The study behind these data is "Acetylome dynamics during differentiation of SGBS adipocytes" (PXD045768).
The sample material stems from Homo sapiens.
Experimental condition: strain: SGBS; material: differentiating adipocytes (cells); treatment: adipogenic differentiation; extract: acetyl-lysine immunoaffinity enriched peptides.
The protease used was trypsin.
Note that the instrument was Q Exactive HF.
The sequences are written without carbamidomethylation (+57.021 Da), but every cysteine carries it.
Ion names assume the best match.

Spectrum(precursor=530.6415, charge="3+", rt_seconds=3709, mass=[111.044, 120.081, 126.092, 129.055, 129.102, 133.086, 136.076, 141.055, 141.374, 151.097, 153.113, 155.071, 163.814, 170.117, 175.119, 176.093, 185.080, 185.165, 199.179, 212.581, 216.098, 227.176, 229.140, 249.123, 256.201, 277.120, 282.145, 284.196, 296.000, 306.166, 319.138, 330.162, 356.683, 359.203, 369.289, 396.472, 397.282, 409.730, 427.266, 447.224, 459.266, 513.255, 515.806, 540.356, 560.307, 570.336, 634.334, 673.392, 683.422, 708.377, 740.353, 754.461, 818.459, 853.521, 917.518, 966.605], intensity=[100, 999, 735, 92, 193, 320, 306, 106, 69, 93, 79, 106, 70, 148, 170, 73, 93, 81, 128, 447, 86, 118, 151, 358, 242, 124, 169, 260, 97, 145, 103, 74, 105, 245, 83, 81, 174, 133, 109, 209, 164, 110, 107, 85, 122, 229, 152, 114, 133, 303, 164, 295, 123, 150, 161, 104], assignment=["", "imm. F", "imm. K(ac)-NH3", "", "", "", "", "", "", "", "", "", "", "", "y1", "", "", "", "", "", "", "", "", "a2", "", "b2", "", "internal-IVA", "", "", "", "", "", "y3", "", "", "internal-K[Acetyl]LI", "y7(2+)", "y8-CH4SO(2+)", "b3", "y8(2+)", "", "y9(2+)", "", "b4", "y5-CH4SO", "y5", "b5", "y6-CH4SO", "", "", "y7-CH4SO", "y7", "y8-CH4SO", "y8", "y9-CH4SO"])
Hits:
* FEK[Acetyl]LIVALM[Oxidation]KPSR [98%]
Share of listed intensity explained: 54%
Backbone bonds with an ion: 8 of 12
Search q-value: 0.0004
Source protein: Annexin A5 (ANXA5, P08758)
Location: 77-89
Protein's organism: Homo sapiens